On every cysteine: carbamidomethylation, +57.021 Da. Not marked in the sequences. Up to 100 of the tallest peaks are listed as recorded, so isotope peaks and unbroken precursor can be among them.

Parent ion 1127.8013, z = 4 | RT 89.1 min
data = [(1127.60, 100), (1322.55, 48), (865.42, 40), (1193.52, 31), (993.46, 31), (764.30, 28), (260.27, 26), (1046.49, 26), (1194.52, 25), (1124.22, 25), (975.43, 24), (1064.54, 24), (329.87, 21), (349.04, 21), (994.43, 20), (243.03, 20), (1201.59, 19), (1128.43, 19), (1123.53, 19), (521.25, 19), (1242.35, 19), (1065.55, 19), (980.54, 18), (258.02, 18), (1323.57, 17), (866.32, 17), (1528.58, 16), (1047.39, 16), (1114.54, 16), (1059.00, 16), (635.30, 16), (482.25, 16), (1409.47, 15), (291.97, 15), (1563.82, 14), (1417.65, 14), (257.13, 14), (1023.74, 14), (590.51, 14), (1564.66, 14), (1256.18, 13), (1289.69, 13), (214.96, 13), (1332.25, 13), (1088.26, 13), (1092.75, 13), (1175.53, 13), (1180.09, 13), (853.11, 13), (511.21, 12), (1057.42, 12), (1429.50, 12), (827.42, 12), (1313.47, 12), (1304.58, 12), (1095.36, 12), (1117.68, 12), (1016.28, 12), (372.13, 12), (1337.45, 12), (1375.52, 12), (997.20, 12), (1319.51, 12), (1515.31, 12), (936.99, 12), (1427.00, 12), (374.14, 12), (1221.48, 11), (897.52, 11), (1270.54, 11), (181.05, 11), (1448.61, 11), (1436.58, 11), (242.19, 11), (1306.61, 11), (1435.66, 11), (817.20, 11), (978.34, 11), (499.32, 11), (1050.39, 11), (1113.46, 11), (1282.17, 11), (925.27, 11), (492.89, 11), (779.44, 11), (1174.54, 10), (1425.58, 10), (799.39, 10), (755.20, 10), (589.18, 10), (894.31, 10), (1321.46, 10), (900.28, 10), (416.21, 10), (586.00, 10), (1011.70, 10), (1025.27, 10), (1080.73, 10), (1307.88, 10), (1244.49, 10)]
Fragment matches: 260.27 [y2 +IK], 374.14 [y3 +N], 521.25 [y4 +F], 635.30 [y5 +N], 764.30 [y6 +E], 865.42 [y7 +T], 993.46 [y8 +Q], 1064.54 [y9 +A], 1193.52 [y10 +E], 1322.55 [y11 +E], 1435.66 [y12 +L], 1563.82 [y13 +Q], 1221.48 [y33+++], 291.97 [b2 +YQ], 349.04 [b3 +G], 975.43 [b8], 1046.49 [b9 +A], 1174.54 [b10 +K], 1023.74 [b19++], 1059.00 [b20++ +A], 1123.53 [b21++ +E], 1180.09 [b22++ +L], 242.19 [y2-H2O], 1175.53 [y10-H2O], 1304.58 [y11-H2O], 1425.58 [b13-H2O], 1114.54 [b21-H2O++], 1417.65 [y12-H2O or y25-H2O++], 866.32 [y7 isotope], 994.43 [y8 isotope], 1047.39 [b9 isotope], 1065.55 [y9 isotope], 1194.52 [y10 isotope], 1323.57 [y11 isotope], 1436.58 [y12 isotope], 1564.66 [y13 isotope]
ID: YQGLQQQEAKPDGLVTDSSAELQSLEQQLEEAQTENFNIK isolated at M+1, 70%

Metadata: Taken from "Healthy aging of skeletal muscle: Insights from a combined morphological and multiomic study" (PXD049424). Sample organism: Homo sapiens. Sample details: material: skeletal muscle biopsy; clinical group: healthy (no neuromuscular disorder); extract: whole tissue protein lysate, tryptic digest. The protein sample was treated with trypsin for digestion. Fragment spectra were generated by HCD and measured on Orbitrap Fusion Lumos. Expect fragment mass errors of up to 0.5 m/z.